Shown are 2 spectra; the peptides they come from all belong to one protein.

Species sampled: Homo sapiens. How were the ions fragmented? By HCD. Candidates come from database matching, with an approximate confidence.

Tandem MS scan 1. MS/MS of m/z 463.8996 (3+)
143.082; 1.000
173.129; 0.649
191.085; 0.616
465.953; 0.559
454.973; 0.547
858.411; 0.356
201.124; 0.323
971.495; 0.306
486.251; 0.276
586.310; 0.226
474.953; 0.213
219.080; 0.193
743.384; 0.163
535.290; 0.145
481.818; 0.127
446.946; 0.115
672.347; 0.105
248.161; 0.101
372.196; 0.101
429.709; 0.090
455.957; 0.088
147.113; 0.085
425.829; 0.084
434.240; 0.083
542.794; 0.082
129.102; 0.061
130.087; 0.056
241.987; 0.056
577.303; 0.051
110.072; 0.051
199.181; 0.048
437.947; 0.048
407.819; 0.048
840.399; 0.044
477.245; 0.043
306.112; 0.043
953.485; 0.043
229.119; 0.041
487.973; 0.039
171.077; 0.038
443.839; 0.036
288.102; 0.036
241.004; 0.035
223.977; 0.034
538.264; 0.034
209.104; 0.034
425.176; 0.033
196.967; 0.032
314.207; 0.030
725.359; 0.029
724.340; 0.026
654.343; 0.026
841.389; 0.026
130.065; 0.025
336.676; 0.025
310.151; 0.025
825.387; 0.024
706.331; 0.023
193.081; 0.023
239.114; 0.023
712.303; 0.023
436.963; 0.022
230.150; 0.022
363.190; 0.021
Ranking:
#1 SMSLLDAHTWTK, probability 99%
Explained peaks:
int. SL-CO: 173.129
a(2): 191.085
y(7): 858.411
int. SL: 201.124
y(8): 971.495
y(8)++: 486.251
y(10)++: 586.310
b(2): 219.080
y(6): 743.384
y(4): 535.290
y(5): 672.347
y(2): 248.161
y(6)++: 372.196
y(7)++: 429.709
y(1): 147.113
y(3): 434.240
y(9)++: 542.794
y(1)-H2O: 129.102
y(1)-NH3: 130.087
y(10)-H2O++: 577.303
imm(H): 110.072
y(7)-H2O: 840.399
y(8)-H2O++: 477.245
b(3): 306.112
y(8)-H2O: 953.485
int. LD: 229.119
b(3)-H2O: 288.102
int. AH: 209.104
int. DAHT: 425.176
int. SLL: 314.207
y(5)-H2O: 654.343
y(7)-NH3: 841.389
y(5)++: 336.676
int. AHT: 310.151
int. HT: 239.114
y(2)-H2O: 230.150
y(6)-H2O++: 363.190

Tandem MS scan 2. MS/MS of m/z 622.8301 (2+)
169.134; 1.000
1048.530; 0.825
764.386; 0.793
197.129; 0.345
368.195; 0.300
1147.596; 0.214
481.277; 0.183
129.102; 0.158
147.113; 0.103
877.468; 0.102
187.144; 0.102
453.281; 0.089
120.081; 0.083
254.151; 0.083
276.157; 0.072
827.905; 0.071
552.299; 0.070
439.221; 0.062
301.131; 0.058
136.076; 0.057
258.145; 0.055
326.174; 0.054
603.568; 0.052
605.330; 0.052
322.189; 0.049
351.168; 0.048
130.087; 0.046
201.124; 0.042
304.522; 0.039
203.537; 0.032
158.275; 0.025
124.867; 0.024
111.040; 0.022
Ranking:
#1 PVGNIPDIYEK, probability 99%
Explained peaks:
a(2): 169.134
y(9): 1048.530
y(6): 764.386
b(2): 197.129
b(4): 368.195
y(10): 1147.596
b(5): 481.277
y(1)-H2O: 129.102
y(1): 147.113
y(7): 877.468
a(5): 453.281
b(3): 254.151
y(2): 276.157
y(4): 552.299
y(3): 439.221
imm(Y): 136.076
y(2)-H2O: 258.145
int. IPD: 326.174
b(4)-NH3: 351.168
y(1)-NH3: 130.087

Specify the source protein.
Dual specificity protein phosphatase 21 (DUSP21, Q9H596).

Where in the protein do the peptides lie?
SMSLLDAHTWTK (126-137), PVGNIPDIYEK (172-182).

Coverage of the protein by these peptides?
In residues: 23 of 190, or 12%.